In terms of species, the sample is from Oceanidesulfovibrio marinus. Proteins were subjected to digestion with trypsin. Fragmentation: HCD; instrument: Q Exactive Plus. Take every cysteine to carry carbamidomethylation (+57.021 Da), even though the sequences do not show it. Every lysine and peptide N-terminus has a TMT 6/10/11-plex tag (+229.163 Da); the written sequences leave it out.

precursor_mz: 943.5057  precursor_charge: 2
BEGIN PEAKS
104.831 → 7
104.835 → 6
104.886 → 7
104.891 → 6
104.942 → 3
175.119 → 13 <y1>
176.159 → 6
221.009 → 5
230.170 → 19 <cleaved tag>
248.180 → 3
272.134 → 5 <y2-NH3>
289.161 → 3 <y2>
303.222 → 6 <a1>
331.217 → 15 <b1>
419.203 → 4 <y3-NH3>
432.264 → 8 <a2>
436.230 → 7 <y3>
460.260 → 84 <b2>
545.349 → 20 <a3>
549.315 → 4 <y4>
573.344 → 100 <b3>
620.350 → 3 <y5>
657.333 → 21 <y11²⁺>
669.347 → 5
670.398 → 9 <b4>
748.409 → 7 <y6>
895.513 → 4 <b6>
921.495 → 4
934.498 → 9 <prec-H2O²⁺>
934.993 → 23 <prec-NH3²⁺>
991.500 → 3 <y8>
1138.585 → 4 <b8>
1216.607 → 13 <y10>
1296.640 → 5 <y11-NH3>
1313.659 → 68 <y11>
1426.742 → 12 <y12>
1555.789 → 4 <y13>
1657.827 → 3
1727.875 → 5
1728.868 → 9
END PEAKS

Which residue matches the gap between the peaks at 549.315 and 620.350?
The gap is 71.035, which matches alanine (A), residue mass 71.037.

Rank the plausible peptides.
{"TELPPQNEQAIFNR": 0.99}

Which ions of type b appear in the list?
b1, b2, b3, b4, b6 and b8.

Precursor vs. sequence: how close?
We calculate m/z 943.5021, so the error is +3.8 ppm.

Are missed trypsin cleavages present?
Missed cleavages: none.

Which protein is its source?
Protein HflC (hflC, A0A6P1ZMA4), residues 168 to 181.